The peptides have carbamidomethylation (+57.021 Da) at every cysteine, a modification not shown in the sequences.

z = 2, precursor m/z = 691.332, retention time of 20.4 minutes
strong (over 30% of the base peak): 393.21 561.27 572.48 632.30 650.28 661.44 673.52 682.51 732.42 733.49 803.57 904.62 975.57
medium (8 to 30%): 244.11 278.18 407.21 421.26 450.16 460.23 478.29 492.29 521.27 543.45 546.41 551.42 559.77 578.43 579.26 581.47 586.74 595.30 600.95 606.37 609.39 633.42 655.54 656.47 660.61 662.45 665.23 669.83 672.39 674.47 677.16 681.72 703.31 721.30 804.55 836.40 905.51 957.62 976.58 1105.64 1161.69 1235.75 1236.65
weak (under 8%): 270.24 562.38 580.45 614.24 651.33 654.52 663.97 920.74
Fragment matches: {"y6": 546.41, "y7 +D": 661.44, "y8 +A": 732.42, "y9 +A": 803.57, "y10 +T": 904.62, "y11 +A": 975.57, "y13 +GE": 1161.69, "y13++": 581.47, "b3 +GYG": 278.18, "b4 +E": 407.21, "b5 +A": 478.29, "b6 +T": 579.26, "b7 +A": 650.28, "b8 +A": 721.30, "b9 +D": 836.40, "b14": 1235.75, "b5-H2O": 460.23, "b6-H2O": 561.27, "b7-H2O": 632.30, "b8-H2O": 703.31, "a5": 450.16, "parent-H2O++": 682.51, "b6-H2O iso1": 562.38, "b6 iso1": 580.45, "b7-H2O iso1": 633.42, "b7 iso1": 651.33, "y7 iso1": 662.45, "y8 iso1": 733.49, "y9 iso1": 804.55, "y10 iso1": 905.51, "y11 iso1": 976.58, "b14 iso1": 1236.65}
Best candidate: GYGEATAADTGGAIK (0.99)
Elemental formula: C58H92N16O23
Calculated mass: 1380.6521 Da
Bond coverage: 9 of 14
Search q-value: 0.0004
Source protein: Cell wall-binding protein YocH (yocH, O34669)
Neutral mass: 1380.649 Da
Order not shown by the fragments: G1-Y2, T10-I14

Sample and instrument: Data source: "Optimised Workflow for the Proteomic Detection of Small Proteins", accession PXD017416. The sample material stems from Bacillus subtilis subsp. subtilis str. 168. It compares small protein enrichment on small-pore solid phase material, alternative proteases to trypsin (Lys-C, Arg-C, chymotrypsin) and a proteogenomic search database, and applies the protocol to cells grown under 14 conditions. Experimental condition: strain: 168 trp+; material: cells (intracellular proteins); extract: Lys-C digest; method: LTQ Orbitrap Elite, CID. Enzymatic digestion was performed using trypsin. MS2 fragmentation method: CID. MS2 resolution: low (0.5 m/z tolerance).